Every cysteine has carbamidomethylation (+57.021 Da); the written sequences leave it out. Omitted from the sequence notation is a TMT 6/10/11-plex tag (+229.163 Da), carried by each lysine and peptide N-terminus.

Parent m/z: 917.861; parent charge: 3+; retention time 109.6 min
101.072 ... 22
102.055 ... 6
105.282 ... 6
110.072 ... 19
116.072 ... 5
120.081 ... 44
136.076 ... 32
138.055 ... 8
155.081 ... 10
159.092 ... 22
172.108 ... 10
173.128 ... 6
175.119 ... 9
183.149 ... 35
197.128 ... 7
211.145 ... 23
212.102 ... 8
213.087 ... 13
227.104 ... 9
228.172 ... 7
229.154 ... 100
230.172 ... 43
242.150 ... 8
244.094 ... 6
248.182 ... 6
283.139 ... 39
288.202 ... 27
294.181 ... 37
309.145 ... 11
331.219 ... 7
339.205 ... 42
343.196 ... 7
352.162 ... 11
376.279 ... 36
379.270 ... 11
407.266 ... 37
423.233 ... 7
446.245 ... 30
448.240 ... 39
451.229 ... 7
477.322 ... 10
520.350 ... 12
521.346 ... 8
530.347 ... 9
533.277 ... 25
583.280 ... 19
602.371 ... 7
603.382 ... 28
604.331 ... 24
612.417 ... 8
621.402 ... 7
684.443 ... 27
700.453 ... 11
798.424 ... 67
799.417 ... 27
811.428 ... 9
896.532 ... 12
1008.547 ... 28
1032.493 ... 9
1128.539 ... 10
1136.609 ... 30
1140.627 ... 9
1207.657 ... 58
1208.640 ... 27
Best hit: TDSPPAPIQAPPVILTLPGQSVNPL, fairly confident
Chemical formula: C123[13C]4H208N29[15N]O37
Calculated mass: 2750.5421 Da
Bond coverage: 10 of 24
Protein match: Inter-alpha-trypsin inhibitor heavy chain 4 (ITIH4, A0ABI7XZM6)
Organism: Felis catus
Neutral mass: 2750.561 Da
Explained peaks: 101.072 -> immonium Q, 211.145 -> y2-H2O, 229.154 -> y2, 230.172 -> whole tag, 283.139 -> internal PGQ, 294.181 -> internal PPV, 331.219 -> b1, 339.205 -> internal PIQ, 343.196 -> y3, 407.266 -> internal PPVI, 446.245 -> b2, 520.350 -> internal PPVIL, 533.277 -> b3, 583.280 -> internal PGQSVN, 798.424 -> b6, 811.428 -> y8, 1008.547 -> b8, 1136.609 -> b9, 1207.657 -> b10

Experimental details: This one is from Felis catus. The sample: material: serum. Cleavage enzyme: trypsin. Measurements were performed with Q Exactive as the instrument.